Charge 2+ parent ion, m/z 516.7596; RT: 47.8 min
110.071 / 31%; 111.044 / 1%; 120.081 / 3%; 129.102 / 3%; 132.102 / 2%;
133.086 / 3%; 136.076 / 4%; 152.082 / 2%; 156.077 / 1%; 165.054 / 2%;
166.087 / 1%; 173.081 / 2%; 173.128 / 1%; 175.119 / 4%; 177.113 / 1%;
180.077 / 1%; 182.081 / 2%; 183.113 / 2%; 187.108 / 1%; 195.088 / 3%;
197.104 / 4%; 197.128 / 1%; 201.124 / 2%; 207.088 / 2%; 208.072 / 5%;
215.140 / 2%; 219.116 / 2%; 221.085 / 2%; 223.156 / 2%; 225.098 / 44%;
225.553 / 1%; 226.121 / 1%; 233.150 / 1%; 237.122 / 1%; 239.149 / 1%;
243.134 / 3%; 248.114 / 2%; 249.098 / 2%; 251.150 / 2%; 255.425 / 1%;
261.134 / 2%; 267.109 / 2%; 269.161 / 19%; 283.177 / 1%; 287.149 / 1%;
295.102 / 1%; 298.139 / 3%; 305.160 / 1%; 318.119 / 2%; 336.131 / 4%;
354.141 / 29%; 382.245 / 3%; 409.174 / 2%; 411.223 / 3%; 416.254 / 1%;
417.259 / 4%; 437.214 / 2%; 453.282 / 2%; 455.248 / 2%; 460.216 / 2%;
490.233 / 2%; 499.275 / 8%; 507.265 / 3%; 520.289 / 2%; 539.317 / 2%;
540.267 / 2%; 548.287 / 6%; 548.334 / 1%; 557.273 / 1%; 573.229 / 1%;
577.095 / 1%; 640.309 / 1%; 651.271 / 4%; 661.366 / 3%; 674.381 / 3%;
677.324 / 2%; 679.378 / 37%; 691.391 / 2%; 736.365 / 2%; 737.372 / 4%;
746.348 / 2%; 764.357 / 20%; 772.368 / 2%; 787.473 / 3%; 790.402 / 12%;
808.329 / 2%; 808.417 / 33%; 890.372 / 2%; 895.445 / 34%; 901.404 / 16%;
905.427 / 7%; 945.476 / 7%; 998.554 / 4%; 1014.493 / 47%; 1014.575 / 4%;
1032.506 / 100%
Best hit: SHEPEAIHI (firm, 99%)
Mass error: +1.0 ppm
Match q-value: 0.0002
From protein: Protein naked cuticle homolog 1 (NKD1, Q969G9)
Position in protein: 297-305
Species: Homo sapiens
Observed mass: 1031.505 Da
Peak assignments: parent (1032.51); b2 (225.10); y6 (679.38); y7 (808.42); imm H (110.07); b3 (354.14); b7 (764.36); y2 (269.16); y7-H2O (790.40); y8 (945.48); internal PEAIH (548.29); b6 (651.27); b3-H2O (336.13); a2 (197.10); y3 (382.25); internal PEAI (411.22); internal PEA (298.14); y6-H2O (661.37); b2-H2O (207.09); b7-H2O (746.35); y1 (132.10); internal HE (267.11); a7 (736.37); y2-H2O (251.15); internal HE-H2O (249.10); y4 (453.28)

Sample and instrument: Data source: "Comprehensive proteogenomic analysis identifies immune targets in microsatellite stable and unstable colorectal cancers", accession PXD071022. This one is from Homo sapiens. Sample conditions: material: primary tumor tissue (colon); clinical group: colorectal adenocarcinoma; extract: HLA class I peptides (W6/32 immunoprecipitation). Note that the peptides were measured with no protease digestion. Note that the instrument was Orbitrap Ascend.